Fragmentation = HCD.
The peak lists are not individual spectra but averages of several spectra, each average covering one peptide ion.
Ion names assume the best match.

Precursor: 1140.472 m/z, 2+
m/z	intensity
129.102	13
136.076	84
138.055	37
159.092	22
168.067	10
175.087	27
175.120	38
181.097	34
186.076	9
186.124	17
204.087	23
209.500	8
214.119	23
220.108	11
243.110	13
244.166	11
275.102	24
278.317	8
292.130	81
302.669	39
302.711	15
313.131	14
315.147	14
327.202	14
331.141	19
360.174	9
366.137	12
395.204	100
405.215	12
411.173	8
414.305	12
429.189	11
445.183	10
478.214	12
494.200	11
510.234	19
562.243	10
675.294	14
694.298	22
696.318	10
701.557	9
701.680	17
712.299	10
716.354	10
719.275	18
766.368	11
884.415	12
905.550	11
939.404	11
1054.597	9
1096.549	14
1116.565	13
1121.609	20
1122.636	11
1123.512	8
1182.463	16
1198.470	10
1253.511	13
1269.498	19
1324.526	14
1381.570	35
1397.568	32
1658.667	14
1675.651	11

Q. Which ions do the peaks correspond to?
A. 175.120 is y1 | 395.204 is y3 | 510.234 is y4 | 696.318 is y5 | 939.404 is y7 | 1182.463 is y9 | 1253.511 is y10 | 1324.526 is y11 | 1381.570 is y12 | 1658.667 is y14 | 292.130 is b2 | 478.214 is b3 | 275.102 is b2-NH3 | 719.275 is b5-NH3 | 315.147 is int. QW | 331.141 is int. WQ[Oxidation] | 445.183 is int. WQ[Oxidation]N | 136.076 is imm(Y) | 159.092 is imm(W)

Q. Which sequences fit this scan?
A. YQWQ[Oxidation]NYGAANENEWDGYR
Estimated confidence: near certain

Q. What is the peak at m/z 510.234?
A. m/z 510.234 = y4; the last 4 residues (DGYR), charge 1+.

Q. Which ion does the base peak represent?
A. m/z 395.204 represents y3, namely the last 3 residues (GYR), charge 1+.

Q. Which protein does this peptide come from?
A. Nucleoside-specific channel-forming protein Tsx (tsx, P0A927), residues 169 to 186.

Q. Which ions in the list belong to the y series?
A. y1, y3, y4, y5, y7, y9, y10, y11, y12 and y14.